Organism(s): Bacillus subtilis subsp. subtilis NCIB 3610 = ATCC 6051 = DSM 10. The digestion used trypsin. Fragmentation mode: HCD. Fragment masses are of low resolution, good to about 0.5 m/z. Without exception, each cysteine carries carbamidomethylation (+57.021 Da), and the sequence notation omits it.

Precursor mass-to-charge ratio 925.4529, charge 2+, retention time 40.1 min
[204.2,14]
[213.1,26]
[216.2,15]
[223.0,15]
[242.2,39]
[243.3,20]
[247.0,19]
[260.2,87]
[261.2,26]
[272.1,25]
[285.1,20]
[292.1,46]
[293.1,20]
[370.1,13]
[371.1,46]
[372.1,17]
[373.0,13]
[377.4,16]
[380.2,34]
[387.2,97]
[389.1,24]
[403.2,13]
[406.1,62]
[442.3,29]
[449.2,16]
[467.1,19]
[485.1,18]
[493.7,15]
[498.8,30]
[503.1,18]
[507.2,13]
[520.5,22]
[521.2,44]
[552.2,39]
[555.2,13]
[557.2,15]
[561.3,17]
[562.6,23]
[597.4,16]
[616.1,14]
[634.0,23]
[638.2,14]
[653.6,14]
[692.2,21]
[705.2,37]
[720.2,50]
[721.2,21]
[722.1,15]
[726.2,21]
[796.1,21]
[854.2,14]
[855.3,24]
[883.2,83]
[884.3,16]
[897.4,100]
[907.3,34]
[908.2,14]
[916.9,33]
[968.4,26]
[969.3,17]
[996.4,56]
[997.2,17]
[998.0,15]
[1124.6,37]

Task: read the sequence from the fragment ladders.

The precursor's neutral mass is 1848.891 Da, given m/z 925.4529 and charge 2+.

y series (read from the C-terminus; start 19.018, water plus a proton):
y2 260.2: +241.2 = possibly K/Q + L/I (order not shown)
y3 389.1: +128.9 = E
y4 552.2: +163.1 = Y
y6 726.2: +174.0 = a gap consistent with S + S
y7 854.2: +128.0 = K/Q
The whole peptide (MH+) lies 995.7 above the last y ion, matching a gap (residues unknown)

With a proton (1.007) as the starting point, the b ladder from the N-terminus reads:
b2 272.1: +271.1 = possibly D + R (order not shown)
b3 387.2: +115.1 = D
b5 557.2: +170.0 = possibly A + V, or G + L/I (order not shown)
b6 720.2: +163.0 = Y
b7 883.2: +163.0 = Y
b8 996.4: +113.2 = L/I
b9 1124.6: +128.2 = K/Q

So far the sequence reads (271.1 Da)D(170.0 Da)YYL(K/Q)(174.0 Da)YE(241.2 Da), with masses in place of the unread parts. Read L as L or I.

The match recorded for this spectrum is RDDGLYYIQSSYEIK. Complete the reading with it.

RD accounts for the 271.1 gap (calc. 271.128).
GL accounts for the 170.0 gap (calc. 170.106).
SS accounts for the 174.0 gap (calc. 174.064).
IK accounts for the 241.2 gap (calc. 241.179).
Calculated mass 1848.889 Da; observed 1848.891 Da.

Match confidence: near certain
Fragment matches:
387.2  b3
260.2  y2
883.2  b7
996.4  b8
720.2  b6
242.2  y2-H2O
552.2  y4
1124.6  b9
498.8  b8++
272.1  b2
389.1  y3
726.2  y6
692.2  a6
721.2  b6 13C
997.2  b8 13C
884.3  b7 13C
557.2  b5
854.2  y7
370.1  b3-NH3